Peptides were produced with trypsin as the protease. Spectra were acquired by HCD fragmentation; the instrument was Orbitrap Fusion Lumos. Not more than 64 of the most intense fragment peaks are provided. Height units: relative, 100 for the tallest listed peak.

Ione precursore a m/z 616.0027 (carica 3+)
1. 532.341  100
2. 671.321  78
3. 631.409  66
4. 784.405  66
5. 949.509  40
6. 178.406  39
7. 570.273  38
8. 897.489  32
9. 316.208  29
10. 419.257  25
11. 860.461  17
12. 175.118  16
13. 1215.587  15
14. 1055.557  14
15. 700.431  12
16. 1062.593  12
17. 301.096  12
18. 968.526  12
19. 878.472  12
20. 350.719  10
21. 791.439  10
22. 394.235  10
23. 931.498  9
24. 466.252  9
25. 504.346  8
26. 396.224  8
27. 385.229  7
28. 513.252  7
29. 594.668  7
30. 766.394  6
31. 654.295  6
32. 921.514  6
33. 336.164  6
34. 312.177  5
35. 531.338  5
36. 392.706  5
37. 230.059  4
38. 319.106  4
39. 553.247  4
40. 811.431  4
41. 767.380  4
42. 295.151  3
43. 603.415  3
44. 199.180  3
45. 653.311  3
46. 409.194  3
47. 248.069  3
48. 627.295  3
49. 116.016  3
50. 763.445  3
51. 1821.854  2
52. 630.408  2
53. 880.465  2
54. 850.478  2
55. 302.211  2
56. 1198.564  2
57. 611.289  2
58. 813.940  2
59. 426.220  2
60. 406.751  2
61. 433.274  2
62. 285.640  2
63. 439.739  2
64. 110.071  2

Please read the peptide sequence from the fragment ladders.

Charge 3+ and m/z 616.0027 put the neutral mass of the precursor at 1844.986 Da.

From the C-terminus, the y series, with water plus one proton (19.018) as its origin:
y1 175.118: +156.100 = R
y2 312.177: +137.059 = H
y3 426.220: +114.043 = N
y4 513.252: +87.032 = S
y5 570.273: +57.021 = G
y6 671.321: +101.048 = T
y7 784.405: +113.084 = L/I
y8 897.489: +113.084 = L/I
y9 968.526: +71.037 = A
y10 1055.557: +87.031 = S
y11 1215.587: +160.030 = C(+57.02)
Delta (MH+ - last y): 630.41 = residues not identified by this step

From a start of one proton (1.007), the b ions read from the N-terminal end:
b1 419.257: +418.250 = N with the terminal +304.21
b2 532.341: +113.084 = L/I
b3 631.409: +99.068 = V
b4 791.439: +160.030 = C(+57.02)
b5 878.472: +87.033 = S
b6 949.509: +71.037 = A
b7 1062.593: +113.084 = L/I

Peptide match (tmtpro)-NLVC(cam)SALLTGSNHR; calc. mass 1844.985 Da. The steps do not tell L from I, so the letters chosen there are not shown by the ladders.

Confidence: 0.99
Peaks accounted for: y1 175.118; y2 312.177; y3 426.220; y4 513.252; y5 570.273; y5++ 285.640; y6 671.321; y6++ 336.164; y7 784.405; y7++ 392.706; y8 897.489; y9 968.526; y10 1055.557; y11 1215.587; b1 419.257; b2 532.341; b3 631.409; b4 791.439; b5 878.472; b6 949.509; b7 1062.593; y2-NH3 295.151; y3-NH3 409.194; y5-NH3 553.247; y6-H2O 653.311; y6-NH3 654.295; y7-H2O 766.394; y7-NH3 767.380; y8-NH3 880.465; y11-NH3 1198.564; b5-H2O 860.461; b6-H2O 931.498; a2 504.346; a3 603.415; a4 763.445; a5 850.478; a6 921.514; internal C(cam)S-H2O 230.059; internal C(cam)S 248.069; internal C(cam)SA-H2O 301.096; internal C(cam)SA 319.106; imm. H 110.071